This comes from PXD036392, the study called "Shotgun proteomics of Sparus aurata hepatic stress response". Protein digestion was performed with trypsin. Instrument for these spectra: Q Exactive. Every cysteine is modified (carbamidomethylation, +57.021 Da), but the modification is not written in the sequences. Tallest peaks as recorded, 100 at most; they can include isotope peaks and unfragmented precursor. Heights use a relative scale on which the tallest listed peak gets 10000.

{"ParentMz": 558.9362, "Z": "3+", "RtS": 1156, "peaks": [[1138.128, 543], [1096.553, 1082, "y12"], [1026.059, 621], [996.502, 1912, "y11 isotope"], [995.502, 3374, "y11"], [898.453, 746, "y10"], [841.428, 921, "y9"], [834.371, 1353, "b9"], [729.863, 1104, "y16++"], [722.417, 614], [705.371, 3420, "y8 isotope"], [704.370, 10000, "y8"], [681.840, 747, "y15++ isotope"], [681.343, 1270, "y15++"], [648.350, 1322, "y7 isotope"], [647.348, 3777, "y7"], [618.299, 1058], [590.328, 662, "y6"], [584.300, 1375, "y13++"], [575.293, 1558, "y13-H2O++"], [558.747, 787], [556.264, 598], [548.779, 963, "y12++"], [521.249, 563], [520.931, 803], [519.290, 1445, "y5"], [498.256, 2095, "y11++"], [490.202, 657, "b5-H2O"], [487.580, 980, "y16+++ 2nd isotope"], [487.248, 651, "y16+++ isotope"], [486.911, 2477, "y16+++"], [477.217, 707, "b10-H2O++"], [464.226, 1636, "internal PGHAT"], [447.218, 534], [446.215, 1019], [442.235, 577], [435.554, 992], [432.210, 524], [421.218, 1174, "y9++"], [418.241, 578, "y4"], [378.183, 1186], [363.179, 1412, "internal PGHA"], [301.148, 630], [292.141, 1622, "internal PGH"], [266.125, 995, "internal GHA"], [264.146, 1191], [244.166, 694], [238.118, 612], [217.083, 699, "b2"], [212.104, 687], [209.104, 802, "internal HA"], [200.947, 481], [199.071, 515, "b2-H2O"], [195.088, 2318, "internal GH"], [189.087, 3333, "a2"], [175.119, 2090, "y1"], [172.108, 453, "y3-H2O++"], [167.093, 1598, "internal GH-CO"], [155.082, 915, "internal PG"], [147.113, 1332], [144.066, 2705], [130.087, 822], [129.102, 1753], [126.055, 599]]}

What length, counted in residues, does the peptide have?
18 amino acid residues.

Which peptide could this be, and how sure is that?
DTPGHATPGHGGATGSVR - 99%